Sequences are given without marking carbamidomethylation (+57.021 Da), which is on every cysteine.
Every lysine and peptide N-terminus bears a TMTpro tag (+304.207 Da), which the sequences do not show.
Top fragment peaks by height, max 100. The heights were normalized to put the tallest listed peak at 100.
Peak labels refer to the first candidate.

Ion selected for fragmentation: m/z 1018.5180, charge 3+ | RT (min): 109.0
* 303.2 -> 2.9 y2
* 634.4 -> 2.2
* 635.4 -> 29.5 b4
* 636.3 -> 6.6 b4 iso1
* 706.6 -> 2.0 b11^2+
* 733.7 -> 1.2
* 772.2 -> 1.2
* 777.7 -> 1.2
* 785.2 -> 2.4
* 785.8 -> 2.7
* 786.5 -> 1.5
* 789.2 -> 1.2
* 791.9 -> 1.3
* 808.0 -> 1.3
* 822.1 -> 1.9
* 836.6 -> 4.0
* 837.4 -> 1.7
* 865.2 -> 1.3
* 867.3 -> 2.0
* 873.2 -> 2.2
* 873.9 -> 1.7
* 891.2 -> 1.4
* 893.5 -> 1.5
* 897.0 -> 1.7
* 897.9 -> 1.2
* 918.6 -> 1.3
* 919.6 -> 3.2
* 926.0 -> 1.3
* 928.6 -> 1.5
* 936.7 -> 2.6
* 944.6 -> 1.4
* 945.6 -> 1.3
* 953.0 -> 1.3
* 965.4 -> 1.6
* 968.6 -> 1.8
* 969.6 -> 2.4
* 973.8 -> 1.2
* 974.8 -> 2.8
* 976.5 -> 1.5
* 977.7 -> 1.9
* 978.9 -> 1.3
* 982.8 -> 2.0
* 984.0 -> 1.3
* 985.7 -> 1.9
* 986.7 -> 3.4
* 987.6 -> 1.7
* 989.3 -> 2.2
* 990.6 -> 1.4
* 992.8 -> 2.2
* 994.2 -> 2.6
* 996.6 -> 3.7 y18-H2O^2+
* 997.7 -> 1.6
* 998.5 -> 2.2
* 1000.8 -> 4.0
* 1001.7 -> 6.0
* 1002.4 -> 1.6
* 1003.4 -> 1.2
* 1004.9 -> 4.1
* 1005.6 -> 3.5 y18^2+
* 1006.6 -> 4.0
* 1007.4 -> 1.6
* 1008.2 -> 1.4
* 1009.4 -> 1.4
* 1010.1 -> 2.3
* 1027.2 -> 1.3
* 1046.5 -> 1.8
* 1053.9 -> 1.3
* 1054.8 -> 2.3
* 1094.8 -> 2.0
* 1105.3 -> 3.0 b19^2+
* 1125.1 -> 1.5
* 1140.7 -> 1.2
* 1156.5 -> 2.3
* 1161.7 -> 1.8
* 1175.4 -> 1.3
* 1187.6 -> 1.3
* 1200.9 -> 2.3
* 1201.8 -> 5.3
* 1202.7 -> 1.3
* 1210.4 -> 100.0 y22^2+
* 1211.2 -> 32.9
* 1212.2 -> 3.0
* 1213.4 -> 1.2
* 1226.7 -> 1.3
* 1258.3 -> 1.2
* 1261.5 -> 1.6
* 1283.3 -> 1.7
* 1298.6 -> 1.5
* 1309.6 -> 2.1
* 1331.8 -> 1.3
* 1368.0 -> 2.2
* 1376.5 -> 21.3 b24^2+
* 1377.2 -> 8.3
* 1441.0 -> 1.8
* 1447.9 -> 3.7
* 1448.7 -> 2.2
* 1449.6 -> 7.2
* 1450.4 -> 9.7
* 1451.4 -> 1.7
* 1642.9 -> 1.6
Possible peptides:
1. SAGDPSQPRPNPPTFAQGVINEADQR (prob. 99%)
PTMs: only the fixed ones; Elemental formula: C124[13C]7H206N38[15N]2O44; Calculated mass: 3052.5287 Da; Matched intensity: 43%; Cleavages seen: 5 of 25; Precursor neutral mass: 3052.532 Da; Residues whose order the peaks leave open: S1-D4, P5-P8, R9-N11, P12-V19, I20-D24, Q25-R26

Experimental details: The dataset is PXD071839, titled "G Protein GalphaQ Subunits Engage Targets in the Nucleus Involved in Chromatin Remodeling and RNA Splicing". The sample material stems from Homo sapiens. Conditions of this sample: strain: HEK293A; material: cells; extract: streptavidin pulldown of biotinylated proteins; multiplexed conditions: Galphaq(Q209L)-TurboID, Galphaq(wild type)-TurboID, TurboID-CaaX control. The enzyme used for digestion was trypsin. Measured on Orbitrap Fusion (CID). The fragment scans are low resolution (about ±0.5 m/z).